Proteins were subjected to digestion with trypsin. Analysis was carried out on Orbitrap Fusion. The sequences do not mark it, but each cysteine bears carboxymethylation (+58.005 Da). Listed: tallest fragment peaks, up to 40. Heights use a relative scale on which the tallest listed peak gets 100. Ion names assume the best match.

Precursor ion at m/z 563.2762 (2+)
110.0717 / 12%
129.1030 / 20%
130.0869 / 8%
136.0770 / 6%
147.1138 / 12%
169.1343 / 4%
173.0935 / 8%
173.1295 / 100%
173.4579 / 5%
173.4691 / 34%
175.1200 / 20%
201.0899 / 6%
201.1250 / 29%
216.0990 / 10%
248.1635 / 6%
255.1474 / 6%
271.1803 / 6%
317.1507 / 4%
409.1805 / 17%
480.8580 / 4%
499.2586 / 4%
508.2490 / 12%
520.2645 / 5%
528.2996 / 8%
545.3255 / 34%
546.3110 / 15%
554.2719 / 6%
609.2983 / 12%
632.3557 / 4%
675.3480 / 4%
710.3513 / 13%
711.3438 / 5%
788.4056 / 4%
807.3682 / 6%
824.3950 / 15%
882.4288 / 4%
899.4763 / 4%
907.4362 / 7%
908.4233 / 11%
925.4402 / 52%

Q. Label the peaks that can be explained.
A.
* 147.1138 = y(1) +K
* 248.1635 = y(2) +T
* 409.1805 = y(3) +C
* 508.2490 = y(4) +V
* 609.2983 = y(5) +T
* 710.3513 = y(6) +T
* 824.3950 = y(7) +N
* 925.4402 = y(8) +T
* 201.1250 = b(2) +SI
* 129.1030 = y(1)-H2O
* 130.0869 = y(1)-NH3
* 807.3682 = y(7)-NH3
* 907.4362 = y(8)-H2O
* 499.2586 = b(5)-H2O
* 173.1295 = a(2)
* 554.2719 = prec-H2O 2+
* 216.0990 = internal TN
* 317.1507 = internal TNT

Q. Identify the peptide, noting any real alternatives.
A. SITNTTVCTK - 0.99

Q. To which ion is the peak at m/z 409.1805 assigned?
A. The peak at m/z 409.1805 is assigned to y(3), which represents the last 3 residues (CTK), charge 1+.

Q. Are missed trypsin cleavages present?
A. No missed cleavages.

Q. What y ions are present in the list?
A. y1, y2, y3, y4, y5, y6, y7 and y8.

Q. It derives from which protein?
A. Splicing factor 1 (SF1, Q15637), residues 272 to 281.